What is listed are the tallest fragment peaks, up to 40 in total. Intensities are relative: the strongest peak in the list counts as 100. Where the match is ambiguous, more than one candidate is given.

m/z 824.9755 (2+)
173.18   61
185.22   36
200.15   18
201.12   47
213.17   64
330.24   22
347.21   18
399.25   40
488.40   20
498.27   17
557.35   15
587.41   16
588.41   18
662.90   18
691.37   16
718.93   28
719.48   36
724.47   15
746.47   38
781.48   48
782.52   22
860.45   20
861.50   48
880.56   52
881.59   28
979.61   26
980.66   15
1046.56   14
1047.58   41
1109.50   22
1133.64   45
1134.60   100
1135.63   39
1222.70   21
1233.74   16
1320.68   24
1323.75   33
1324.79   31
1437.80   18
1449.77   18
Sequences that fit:
1. IVITDQVVGHVNNLK [0.99]
Chemical formula: C73H125N21O22
Theoretical neutral mass: 1647.9308 Da
Mass error: +3.4 ppm
Bonds covered: 9 of 14
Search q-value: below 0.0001
Species: Nitrosopumilus maritimus
Matched peaks: 488.40 (y4) | 587.41 (y5) | 724.47 (y6) | 781.48 (y7) | 880.56 (y8) | 979.61 (y9) | 1222.70 (y11) | 1323.75 (y12) | 718.93 (y13^2) | 213.17 (b2) | 185.22 (a2) | 782.52 (y7+i) | 881.59 (y8+i) | 980.66 (y9+i) | 1324.79 (y12+i)

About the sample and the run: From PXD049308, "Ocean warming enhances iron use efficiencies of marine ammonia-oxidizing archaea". The sample under study is from Nitrosopumilus maritimus SCM1. Sample details: strain: SCM1; material: whole cells; medium: trace metal clean medium with 1 mM ammonia. Protein cleavage by trypsin. Run on Orbitrap Fusion. Expect fragment mass errors of up to 0.5 m/z.